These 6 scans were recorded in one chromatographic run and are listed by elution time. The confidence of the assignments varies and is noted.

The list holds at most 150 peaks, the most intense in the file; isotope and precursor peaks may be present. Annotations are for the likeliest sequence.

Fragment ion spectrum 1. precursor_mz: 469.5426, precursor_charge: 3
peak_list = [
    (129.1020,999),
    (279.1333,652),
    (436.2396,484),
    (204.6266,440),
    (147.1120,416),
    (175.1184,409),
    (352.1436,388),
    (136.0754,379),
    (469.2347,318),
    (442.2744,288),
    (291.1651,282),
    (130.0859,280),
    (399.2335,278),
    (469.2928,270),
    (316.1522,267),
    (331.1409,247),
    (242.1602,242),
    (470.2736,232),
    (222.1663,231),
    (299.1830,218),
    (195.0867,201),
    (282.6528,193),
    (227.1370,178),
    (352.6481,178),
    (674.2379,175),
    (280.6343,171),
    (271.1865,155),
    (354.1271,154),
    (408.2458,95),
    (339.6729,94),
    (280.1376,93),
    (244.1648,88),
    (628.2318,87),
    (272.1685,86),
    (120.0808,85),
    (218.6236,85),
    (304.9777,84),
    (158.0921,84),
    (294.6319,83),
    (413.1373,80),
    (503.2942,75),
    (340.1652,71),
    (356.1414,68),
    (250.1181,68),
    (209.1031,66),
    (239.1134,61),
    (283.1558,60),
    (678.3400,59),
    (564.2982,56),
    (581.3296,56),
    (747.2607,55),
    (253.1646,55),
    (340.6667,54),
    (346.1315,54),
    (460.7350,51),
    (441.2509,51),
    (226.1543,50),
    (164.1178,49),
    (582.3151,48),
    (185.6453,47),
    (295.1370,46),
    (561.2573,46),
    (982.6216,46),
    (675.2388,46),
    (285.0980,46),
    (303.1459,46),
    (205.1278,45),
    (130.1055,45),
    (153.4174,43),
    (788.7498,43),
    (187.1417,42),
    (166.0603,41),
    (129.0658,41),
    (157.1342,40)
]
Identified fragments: -
Peptide candidates: none found

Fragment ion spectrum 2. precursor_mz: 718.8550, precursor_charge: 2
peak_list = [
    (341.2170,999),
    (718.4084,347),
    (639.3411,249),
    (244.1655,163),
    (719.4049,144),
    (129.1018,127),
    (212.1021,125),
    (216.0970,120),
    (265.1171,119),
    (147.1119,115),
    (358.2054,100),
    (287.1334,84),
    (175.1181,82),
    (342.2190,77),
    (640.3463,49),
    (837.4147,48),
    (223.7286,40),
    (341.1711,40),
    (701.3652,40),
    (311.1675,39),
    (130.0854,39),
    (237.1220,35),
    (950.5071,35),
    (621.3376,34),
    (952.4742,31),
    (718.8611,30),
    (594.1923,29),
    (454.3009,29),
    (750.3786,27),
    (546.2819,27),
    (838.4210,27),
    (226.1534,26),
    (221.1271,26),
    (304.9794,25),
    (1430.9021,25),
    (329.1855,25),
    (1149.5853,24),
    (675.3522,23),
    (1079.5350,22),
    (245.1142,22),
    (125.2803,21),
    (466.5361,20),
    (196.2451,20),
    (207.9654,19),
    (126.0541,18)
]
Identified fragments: -
Peptide candidates: unknown

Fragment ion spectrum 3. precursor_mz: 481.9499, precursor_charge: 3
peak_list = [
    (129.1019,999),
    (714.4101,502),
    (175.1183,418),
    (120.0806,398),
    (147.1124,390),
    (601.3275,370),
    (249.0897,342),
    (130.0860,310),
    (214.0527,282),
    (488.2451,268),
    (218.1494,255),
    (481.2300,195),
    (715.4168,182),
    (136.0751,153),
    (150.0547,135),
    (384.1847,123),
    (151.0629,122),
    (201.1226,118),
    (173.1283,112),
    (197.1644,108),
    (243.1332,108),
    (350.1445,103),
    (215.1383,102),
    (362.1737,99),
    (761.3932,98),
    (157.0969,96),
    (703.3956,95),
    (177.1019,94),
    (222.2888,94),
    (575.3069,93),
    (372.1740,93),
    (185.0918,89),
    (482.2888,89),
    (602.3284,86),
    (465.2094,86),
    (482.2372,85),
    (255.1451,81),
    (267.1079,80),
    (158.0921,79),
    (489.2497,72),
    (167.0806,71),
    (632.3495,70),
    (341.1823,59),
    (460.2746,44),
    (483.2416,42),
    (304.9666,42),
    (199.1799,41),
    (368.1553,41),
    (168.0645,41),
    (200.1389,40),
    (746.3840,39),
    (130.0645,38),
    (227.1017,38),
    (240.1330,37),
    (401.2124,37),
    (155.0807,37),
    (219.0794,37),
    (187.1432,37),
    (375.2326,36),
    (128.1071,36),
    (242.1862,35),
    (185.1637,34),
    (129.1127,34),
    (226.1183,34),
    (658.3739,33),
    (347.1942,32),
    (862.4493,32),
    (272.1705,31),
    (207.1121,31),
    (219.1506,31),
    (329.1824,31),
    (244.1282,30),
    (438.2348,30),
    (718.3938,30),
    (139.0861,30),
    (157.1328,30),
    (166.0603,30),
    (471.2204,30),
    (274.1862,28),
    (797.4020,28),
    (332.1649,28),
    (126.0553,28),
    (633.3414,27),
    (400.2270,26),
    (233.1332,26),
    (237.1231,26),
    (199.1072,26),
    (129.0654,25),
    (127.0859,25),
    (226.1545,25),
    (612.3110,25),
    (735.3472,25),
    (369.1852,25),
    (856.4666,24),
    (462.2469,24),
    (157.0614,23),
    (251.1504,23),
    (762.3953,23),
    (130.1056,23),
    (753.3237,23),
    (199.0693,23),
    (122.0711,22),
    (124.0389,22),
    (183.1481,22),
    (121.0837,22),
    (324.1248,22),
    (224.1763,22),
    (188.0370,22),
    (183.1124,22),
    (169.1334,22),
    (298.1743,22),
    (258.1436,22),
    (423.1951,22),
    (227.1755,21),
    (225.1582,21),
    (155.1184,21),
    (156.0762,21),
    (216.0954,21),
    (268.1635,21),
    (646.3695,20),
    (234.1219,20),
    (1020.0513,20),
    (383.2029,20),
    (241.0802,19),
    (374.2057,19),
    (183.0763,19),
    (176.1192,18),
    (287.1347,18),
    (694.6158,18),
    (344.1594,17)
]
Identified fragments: -
Peptide candidates: none found
Seems to contain ions of: TM[Oxidation]IISPER/2 at m/z 481.75, with y1 at 175.1183, b2 at 249.0897, b3 at 362.1737, y3 at 401.2124, y4 at 488.2451, y5 at 601.3275, y6 at 714.4101

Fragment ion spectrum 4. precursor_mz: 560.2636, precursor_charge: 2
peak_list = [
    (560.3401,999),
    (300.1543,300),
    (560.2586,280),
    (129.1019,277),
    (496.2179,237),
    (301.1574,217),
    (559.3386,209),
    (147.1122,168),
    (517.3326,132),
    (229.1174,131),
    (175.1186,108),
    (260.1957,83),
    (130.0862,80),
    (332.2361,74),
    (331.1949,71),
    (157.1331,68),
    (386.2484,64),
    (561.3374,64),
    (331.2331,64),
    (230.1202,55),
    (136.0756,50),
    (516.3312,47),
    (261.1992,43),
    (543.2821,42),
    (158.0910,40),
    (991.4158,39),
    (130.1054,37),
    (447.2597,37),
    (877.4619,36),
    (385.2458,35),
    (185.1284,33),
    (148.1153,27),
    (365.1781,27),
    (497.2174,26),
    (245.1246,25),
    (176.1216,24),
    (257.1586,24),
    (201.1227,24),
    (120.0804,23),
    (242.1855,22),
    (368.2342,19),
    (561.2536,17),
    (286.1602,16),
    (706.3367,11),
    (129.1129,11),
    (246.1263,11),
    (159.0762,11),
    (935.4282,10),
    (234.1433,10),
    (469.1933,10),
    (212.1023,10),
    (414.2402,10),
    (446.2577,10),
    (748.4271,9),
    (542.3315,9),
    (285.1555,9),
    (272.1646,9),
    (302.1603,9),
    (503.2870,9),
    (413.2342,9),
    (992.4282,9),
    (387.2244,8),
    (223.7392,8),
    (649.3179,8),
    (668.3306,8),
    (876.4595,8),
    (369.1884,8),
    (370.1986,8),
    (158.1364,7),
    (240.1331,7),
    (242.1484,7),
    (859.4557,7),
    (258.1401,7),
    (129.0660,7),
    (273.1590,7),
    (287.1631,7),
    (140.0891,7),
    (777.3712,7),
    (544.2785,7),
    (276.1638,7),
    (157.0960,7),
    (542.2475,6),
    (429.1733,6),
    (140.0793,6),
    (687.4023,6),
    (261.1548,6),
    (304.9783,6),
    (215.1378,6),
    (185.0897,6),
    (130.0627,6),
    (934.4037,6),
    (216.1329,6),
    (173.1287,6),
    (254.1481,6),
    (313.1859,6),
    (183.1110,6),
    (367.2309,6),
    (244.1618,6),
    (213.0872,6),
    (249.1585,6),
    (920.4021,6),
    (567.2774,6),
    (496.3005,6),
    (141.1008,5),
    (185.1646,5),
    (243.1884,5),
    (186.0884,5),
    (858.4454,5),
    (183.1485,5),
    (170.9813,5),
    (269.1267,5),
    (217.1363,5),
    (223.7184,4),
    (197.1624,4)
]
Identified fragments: -
Peptide candidates: unassigned

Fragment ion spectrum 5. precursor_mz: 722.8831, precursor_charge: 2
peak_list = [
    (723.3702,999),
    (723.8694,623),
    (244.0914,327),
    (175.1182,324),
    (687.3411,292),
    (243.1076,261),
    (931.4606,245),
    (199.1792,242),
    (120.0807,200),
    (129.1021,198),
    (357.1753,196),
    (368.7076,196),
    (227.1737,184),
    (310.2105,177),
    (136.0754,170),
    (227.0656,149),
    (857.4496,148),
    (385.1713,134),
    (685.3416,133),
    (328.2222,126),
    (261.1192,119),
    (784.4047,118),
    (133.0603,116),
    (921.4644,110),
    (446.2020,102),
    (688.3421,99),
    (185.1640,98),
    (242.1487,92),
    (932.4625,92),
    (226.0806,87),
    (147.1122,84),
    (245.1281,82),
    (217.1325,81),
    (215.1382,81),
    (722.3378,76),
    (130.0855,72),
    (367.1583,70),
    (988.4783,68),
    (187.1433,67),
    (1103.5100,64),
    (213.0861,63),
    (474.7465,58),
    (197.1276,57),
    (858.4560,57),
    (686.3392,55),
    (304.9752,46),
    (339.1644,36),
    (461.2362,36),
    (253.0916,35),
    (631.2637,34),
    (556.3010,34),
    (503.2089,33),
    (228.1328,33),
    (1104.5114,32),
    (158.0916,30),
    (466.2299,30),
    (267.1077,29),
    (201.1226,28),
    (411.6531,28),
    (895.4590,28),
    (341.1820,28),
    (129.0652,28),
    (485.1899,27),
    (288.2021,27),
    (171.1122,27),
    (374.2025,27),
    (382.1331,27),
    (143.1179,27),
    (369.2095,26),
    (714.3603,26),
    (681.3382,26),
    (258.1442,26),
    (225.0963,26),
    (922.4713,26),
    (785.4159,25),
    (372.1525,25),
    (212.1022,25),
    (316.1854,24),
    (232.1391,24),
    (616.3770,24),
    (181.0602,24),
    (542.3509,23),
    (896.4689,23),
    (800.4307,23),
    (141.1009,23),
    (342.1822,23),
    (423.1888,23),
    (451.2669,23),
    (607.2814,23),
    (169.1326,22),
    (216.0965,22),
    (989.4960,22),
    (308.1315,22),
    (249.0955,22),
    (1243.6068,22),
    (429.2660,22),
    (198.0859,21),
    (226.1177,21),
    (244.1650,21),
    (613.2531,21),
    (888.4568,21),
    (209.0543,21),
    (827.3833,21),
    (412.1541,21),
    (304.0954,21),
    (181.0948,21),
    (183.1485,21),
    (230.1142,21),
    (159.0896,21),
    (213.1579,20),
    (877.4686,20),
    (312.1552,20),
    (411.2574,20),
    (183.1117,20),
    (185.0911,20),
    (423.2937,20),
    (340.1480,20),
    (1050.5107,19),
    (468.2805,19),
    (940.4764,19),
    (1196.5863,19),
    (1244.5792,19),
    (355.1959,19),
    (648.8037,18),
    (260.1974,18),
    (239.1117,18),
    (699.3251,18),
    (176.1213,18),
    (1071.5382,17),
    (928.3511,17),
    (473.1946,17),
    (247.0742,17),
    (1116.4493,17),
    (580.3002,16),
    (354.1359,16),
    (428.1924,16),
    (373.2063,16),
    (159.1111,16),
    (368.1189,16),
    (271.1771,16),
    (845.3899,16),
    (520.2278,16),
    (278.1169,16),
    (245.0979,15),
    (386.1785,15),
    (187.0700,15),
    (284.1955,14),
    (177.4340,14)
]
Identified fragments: -
Peptide candidates: unknown

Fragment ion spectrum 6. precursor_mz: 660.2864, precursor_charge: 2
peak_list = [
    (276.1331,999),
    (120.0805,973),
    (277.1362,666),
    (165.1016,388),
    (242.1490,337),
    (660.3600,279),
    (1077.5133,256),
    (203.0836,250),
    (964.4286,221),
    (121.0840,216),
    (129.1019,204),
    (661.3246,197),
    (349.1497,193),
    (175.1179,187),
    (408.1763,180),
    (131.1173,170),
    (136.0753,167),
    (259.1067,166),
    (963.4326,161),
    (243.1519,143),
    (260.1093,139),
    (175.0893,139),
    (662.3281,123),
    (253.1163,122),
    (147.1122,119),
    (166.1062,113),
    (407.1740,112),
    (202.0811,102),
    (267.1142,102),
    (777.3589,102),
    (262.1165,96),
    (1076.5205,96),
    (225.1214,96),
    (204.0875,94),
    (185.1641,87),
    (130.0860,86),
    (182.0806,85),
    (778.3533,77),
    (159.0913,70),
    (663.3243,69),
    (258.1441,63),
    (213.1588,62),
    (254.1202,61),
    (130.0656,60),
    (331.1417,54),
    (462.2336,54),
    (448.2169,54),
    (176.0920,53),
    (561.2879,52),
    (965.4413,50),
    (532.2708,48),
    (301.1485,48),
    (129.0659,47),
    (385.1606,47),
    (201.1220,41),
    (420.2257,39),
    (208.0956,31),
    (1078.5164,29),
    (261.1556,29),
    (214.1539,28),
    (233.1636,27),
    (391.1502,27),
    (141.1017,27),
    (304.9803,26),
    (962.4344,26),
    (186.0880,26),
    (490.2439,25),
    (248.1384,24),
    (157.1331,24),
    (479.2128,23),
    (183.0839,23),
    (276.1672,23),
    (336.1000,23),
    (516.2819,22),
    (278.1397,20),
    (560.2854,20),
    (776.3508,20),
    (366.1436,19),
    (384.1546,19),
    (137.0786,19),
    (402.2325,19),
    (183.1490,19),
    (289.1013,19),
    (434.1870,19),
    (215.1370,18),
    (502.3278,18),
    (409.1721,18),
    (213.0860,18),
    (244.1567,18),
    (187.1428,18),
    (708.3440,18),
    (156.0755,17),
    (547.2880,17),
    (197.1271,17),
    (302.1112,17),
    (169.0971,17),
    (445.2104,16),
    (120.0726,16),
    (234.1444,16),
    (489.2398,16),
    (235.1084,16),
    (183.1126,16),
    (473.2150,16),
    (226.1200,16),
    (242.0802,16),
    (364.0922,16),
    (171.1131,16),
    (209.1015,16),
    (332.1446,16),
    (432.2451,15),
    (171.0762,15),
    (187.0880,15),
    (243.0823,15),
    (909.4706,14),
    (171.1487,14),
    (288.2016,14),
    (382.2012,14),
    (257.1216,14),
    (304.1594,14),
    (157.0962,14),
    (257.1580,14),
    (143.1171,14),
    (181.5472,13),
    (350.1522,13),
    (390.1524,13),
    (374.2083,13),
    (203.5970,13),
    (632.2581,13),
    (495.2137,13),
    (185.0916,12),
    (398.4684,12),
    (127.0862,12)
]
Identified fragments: -
Peptide candidates: unassigned

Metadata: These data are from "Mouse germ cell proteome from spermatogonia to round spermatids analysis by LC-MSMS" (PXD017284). Taxon: Mus musculus. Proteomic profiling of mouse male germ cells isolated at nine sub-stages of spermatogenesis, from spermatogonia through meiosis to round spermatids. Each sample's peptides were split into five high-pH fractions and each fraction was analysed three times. Conditions of this sample: material: male germ cells; fraction: fraction 2. Proteins were cut into peptides with trypsin. How were the spectra acquired? On Q Exactive HF, using HCD.